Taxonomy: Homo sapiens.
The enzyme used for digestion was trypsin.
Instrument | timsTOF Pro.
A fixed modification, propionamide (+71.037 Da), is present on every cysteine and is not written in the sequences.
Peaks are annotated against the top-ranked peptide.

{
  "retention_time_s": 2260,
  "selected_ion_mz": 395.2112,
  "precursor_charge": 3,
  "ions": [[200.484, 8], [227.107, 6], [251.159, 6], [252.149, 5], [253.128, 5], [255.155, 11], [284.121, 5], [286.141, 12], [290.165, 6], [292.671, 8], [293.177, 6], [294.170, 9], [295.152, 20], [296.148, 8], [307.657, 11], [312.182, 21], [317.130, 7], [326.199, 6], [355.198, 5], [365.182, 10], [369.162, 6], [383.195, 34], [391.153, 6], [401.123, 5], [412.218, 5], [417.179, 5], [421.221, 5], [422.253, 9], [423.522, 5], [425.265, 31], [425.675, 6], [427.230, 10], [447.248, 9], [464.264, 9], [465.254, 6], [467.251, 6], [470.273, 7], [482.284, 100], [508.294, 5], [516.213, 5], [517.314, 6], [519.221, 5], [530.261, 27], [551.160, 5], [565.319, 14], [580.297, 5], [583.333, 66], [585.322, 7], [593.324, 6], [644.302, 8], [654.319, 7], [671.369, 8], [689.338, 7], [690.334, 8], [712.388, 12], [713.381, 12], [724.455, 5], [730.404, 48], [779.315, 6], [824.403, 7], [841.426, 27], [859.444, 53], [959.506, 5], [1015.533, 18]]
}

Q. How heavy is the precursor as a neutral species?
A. 1182.612 Da; that is (m/z − 1.00728) times 3.

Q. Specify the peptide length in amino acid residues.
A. 11 amino acid residues.

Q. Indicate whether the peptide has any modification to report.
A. No.

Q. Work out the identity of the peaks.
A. y2 (312.182); y3 (425.265); y4 (482.284); y5 (583.333); y6 (730.404); y7 (859.444); y9 (1015.533); y2-H2O (294.170); y2-NH3 (295.152); y4-NH3 (465.254); y5-H2O (565.319); y6-H2O (712.388); y6-NH3 (713.381); y7-H2O (841.426); y7-H2O^2+ (421.221); internal-GVE (286.141); internal-PGVE (383.195); internal-PGVEF (530.261)

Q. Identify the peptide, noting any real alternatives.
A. APGVEFTGLHR
Certainty: very high, 99%